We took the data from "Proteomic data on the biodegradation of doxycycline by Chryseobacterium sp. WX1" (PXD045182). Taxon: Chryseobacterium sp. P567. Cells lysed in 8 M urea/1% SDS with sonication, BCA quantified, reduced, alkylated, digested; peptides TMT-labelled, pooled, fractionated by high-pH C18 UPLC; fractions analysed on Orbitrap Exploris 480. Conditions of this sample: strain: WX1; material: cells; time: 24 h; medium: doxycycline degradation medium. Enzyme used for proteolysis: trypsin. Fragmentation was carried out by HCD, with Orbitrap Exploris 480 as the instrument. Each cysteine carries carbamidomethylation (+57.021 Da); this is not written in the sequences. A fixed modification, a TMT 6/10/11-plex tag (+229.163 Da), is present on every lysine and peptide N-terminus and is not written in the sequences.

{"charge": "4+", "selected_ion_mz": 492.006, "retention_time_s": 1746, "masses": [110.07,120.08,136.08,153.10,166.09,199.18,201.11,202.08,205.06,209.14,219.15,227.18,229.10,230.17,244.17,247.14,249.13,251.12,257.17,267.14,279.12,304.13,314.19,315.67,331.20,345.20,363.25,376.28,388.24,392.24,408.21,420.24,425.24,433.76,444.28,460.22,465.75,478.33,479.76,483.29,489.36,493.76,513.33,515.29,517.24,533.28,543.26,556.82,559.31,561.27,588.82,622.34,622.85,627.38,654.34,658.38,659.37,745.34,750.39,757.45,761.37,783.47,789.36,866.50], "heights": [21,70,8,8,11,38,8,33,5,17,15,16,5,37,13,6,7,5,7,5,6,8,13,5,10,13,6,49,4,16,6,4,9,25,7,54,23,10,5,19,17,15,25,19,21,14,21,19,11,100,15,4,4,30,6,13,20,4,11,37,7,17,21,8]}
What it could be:
1) DDTPMFVM(ox)GVNHK | 99%
Mods: oxidation on M8
Matched intensity: 66%
Bonds covered: 11 of 12
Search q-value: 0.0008
Observed mass: 1963.995 Da
Order taken from the database: G9-V10
Peak assignments: 376.28 -> y_1+ | 513.33 -> y_2+ | 257.17 -> y_2++ | 627.38 -> y_3+ | 314.19 -> y_3++ | 783.47 -> y_5+ | 392.24 -> y_5++ | 465.75 -> y_6++ | 515.29 -> y_7++ | 588.82 -> y_8++ | 654.34 -> y_9++ | 345.20 -> b_1+ | 460.22 -> b_2+ | 561.27 -> b_3+ | 789.36 -> b_5+ | 866.50 -> y_6-CH4SO+ | 433.76 -> y_6-CH4SO++ | 483.29 -> y_7-CH4SO++ | 556.82 -> y_8-CH4SO++ | 622.34 -> y_9-CH4SO++ | 543.26 -> b_3-H2O+ | 533.28 -> a_3+ | 761.37 -> a_5+ | 201.11 -> internal PM-CO | 205.06 -> internal M(ox)G | 219.15 -> internal FV-CO | 229.10 -> internal PM | 247.14 -> internal FV | 251.12 -> internal MF-CO | 279.12 -> internal MF | 304.13 -> internal VM(ox)G | 110.07 -> immonium H | 120.08 -> immonium F | 230.17 -> tag ion | 622.85 -> y_9-CH4SO++ M+1